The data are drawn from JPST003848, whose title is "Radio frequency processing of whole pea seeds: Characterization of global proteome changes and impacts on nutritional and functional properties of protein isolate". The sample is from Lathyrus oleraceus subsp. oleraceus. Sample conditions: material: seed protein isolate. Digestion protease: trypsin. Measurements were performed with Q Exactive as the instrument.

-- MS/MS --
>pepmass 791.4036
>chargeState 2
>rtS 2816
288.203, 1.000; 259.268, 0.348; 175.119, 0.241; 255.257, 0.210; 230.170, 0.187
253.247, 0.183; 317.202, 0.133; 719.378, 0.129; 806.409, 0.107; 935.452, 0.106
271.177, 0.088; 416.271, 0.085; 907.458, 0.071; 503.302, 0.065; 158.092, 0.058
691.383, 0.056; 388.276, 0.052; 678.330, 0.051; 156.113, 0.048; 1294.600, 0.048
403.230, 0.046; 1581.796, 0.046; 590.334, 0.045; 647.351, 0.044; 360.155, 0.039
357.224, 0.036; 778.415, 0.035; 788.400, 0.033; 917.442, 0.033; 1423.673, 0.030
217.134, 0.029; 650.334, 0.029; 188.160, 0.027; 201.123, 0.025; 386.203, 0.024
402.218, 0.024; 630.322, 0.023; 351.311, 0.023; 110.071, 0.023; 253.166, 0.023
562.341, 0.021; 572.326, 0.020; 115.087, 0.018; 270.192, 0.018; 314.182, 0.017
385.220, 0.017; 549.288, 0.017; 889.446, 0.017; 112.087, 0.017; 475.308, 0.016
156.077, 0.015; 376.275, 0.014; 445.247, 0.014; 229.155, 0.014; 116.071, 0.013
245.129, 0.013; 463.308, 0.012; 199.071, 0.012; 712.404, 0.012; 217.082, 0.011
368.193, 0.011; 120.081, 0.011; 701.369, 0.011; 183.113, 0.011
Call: (tmt)-SVSSESEPFN(deam)LR
Confidence in the match: 99%
Modifications: a TMT 6/10/11-plex tag on the N-terminus and deamidation on N10
Calculated monoisotopic mass: 1580.7885 Da
Error: +2.6 ppm
Explained intensity: 70%
Bonds covered: 10 of 11
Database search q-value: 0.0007
Observed mass: 1580.793 Da
Residues whose order the peaks leave open: P8-F9
Peak labels:
| m/z | ion |
|---|---|
| 175.12 | y1 |
| 288.20 | y2 |
| 403.23 | y3 |
| 647.35 | y5 |
| 317.20 | b1 |
| 416.27 | b2 |
| 503.30 | b3 |
| 590.33 | b4 |
| 719.38 | b5 |
| 806.41 | b6 |
| 935.45 | b7 |
| 1294.60 | b10 |
| 158.09 | y1-NH3 |
| 270.19 | y2-H2O |
| 271.18 | y2-NH3 |
| 385.22 | y3-H2O |
| 386.20 | y3-NH3 |
| 630.32 | y5-NH3 |
| 572.33 | b4-H2O |
| 701.37 | b5-H2O |
| 788.40 | b6-H2O |
| 917.44 | b7-H2O |
| 388.28 | a2 |
| 475.31 | a3 |
| 562.34 | a4 |
| 691.38 | a5 |
| 778.42 | a6 |
| 907.46 | a7 |
| 1581.80 | p |
| 199.07 | internal-SE-H2O |
| 217.08 | internal-SE |
| 217.13 | internal-PF-CO |
| 245.13 | internal-PF |
| 360.16 | internal-PFN(deam) |
| 112.09 | R-NH3 immonium |
| 120.08 | F immonium |
| 230.17 | tag ion |